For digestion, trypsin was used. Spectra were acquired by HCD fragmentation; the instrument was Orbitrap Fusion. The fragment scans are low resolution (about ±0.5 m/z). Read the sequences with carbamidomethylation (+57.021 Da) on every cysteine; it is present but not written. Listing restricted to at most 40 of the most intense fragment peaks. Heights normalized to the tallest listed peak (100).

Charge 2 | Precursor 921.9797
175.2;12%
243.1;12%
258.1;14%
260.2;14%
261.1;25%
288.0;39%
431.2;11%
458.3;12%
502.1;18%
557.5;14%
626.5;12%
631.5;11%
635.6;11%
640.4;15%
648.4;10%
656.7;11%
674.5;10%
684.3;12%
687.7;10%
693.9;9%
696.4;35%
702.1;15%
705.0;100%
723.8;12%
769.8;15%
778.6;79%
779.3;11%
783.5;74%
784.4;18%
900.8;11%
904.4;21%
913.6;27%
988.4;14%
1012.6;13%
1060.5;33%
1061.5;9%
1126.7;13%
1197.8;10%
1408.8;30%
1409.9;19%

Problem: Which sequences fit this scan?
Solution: TWFPNGKNDPEVGLIR
Reliability: 99%
Lower-ranked matches: nothing close

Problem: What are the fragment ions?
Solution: y1 = 175.2 | a2 = 260.2 | b2 or y2 = 288.0 | y4 = 458.3 | y5 = 557.5 | y12++ = 656.7 | y13++ = 705.0 | y14++ or b14++ = 778.6 | y7 = 783.5 | y7 iso1 = 784.4 | y9 = 1012.6 | b9 = 1060.5 | b9 iso1 = 1061.5 | y11 = 1197.8 | y13 = 1408.8 | y13 iso1 = 1409.9

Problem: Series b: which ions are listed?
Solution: b9.

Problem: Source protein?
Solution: Putative general stress protein (BK022_09425, A0A1S1PA54), residues 110 to 125; the same sequence is also encoded elsewhere (other genes: 1).

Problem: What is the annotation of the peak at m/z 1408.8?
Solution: Ion: y13. m/z: 1408.8. Corresponds to the last 13 residues (PNGKNDPEVGLIR), charge 1+.